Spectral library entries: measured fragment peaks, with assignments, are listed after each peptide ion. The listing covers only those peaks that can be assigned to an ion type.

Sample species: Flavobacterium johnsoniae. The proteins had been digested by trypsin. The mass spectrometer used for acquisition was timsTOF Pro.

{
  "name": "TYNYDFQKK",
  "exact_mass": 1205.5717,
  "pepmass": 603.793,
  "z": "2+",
  "mass": [237.119, 275.206, 379.159, 471.736, 550.336, 595.276, 648.338, 657.251, 665.358, 810.421, 811.395, 828.426, 942.467],
  "height": [27, 14, 13, 29, 31, 13, 11, 9, 46, 6, 8, 34, 100],
  "annotation": ["a2", "y2", "b3", "y7++", "y4", "p-NH3++", "y5-NH3", "b5", "y5", "y6-H2O", "y6-NH3", "y6", "y7"]
}
Match probability: 99%